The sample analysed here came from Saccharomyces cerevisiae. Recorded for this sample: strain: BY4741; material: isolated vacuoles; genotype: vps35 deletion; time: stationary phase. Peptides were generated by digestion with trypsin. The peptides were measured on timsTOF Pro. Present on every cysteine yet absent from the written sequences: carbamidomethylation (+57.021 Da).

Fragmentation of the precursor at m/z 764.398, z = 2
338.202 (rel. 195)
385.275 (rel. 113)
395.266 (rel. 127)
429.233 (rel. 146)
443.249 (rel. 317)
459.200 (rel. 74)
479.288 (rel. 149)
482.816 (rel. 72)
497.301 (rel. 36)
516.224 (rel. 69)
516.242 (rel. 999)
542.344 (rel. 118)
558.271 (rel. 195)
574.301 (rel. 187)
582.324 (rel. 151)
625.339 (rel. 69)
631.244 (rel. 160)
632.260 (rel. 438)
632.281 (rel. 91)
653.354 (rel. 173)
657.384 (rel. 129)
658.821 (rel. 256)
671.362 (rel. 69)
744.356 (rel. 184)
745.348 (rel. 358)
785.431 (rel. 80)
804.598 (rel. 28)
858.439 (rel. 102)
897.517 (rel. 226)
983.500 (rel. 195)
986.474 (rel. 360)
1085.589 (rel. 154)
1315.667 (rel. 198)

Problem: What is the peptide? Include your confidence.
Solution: VISLEEILDPEDR
Estimated confidence: firm, 99%
Other possibilities: none found

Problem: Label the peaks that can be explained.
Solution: 516.242 -> y4; 986.474 -> y8; 443.249 -> internal ISLE; 897.517 -> b8; 558.271 -> y9++; 744.356 -> y6; 653.354 -> b6-H2O; 395.266 -> b4-H2O; 671.362 -> b6

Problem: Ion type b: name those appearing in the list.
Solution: b6 and b8.

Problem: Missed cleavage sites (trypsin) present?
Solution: None present.

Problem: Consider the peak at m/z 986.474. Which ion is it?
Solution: Peak at m/z 986.474, assigned y8: the last 8 residues (EILDPEDR), charge 1+.